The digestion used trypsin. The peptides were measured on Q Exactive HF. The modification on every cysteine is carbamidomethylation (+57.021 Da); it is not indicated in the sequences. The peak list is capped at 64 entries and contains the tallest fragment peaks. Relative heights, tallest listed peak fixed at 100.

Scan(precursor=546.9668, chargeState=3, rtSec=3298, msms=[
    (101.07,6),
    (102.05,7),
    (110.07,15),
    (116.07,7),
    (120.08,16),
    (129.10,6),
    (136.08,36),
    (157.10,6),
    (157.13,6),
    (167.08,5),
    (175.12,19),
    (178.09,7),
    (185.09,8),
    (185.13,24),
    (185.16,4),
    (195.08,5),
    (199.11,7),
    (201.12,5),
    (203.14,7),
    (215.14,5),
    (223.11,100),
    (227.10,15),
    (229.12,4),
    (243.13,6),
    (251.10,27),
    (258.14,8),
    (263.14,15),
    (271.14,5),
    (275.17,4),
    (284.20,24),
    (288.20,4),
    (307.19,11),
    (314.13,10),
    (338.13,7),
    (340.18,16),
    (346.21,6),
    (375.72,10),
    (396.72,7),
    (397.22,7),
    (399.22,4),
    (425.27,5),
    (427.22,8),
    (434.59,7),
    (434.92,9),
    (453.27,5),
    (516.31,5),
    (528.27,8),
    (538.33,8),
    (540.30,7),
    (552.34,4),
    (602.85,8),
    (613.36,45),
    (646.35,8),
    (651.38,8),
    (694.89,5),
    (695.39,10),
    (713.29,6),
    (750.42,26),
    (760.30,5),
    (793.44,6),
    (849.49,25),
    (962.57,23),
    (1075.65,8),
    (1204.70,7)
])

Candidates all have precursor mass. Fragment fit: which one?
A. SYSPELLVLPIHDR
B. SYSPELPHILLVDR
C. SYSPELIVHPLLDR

Candidate C. Totals of matched b and y ions: 14 for A, 10 for B and 16 for C.

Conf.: confident
Fragment annotation: Imm-E = 102.05; Imm-H = 110.07; Imm-Y = 136.08; int SP-CO = 157.10; int SP-H2O = 167.08; y1 = 175.12; int SP = 185.09; int PE-CO = 199.11; int LD-CO = 201.12; int EL-CO = 215.14; a2 = 223.11; int PE = 227.10; int LD = 229.12; int EL = 243.13; b2 = 251.10; y5²⁺ = 307.19; int SPE = 314.13; b3 = 338.13; int PEL = 340.18; y6²⁺ = 375.72; int SPEL = 427.22; y11³⁺ = 434.59; y11³⁺ isotope = 434.92; int PELI = 453.27; y4 = 516.31; y9²⁺ = 538.33; int PELIV = 552.34; y10²⁺ = 602.85; y5 = 613.36; y11²⁺ = 651.38; y12²⁺ = 694.89; y6 = 750.42; y7 = 849.49; y8 = 962.57; y9 = 1075.65; y10 = 1204.70